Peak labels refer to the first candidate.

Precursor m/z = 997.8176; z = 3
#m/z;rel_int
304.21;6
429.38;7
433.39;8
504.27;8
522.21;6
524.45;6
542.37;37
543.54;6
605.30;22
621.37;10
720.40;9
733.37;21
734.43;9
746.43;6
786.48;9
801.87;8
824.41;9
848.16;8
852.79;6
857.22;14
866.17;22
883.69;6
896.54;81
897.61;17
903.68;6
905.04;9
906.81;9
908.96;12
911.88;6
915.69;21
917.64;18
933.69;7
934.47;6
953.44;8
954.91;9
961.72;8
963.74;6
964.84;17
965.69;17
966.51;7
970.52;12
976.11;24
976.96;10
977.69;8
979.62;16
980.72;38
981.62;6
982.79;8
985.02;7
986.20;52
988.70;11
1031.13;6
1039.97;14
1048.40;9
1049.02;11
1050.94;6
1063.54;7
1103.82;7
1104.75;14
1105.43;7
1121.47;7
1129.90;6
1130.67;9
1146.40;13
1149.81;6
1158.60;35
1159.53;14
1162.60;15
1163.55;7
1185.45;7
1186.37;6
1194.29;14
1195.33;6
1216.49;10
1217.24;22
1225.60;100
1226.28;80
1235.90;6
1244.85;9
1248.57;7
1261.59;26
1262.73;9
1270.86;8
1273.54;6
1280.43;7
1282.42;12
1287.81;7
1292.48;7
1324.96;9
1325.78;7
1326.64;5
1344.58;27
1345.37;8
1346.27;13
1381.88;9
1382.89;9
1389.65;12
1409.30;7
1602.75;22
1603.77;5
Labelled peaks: 304.21 y2, 504.27 y4, 605.30 y5, 733.37 y6, 896.54 y7, 1158.60 y9, 1602.75 y14, 801.87 y14²⁺, 866.17 y15²⁺, 915.69 y16²⁺, 964.84 y17²⁺, 1225.60 y22²⁺, 1282.42 y23²⁺, 1346.27 y24²⁺, 429.38 b3, 542.37 b4, 786.48 b6, 1063.54 b9, 1162.60 b10, 1261.59 b11, 1389.65 b12, 824.41 b15²⁺, 917.64 b17²⁺, 1048.40 b19²⁺, 1194.29 b21²⁺, 1244.85 b22²⁺, 1409.30 b25²⁺, 621.37 b5-H2O, 1344.58 y11 or b24²⁺, 543.54 b4 13C, 734.43 y6 13C, 897.61 y7 13C, 1159.53 y9 13C, 1163.55 b10 13C, 1262.73 b11 13C, 1603.77 y14 13C
Best hit: WNKIPFGGYVVQGSNGEYVYQTAEER (prob. 0.99)
Elemental formula: C136H195N35O42; Calculated monoisotopic mass: 2990.4199 Da; Mass error: +3.7 ppm; Cleavages seen: 16 of 25; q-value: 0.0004; Order not fixed by the main ion series: W1-N2, P5-F6, G7-Y9, G13-N15, G16-E17, Y18-V19, A23-E24

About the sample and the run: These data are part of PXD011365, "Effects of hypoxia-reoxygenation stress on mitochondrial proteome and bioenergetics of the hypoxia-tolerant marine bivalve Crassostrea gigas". This one is from Magallana gigas. Recorded for this sample: material: gill mitochondria. Protease used: trypsin. Fragmentation: CID. Fragment m/z values are accurate only to about 0.5.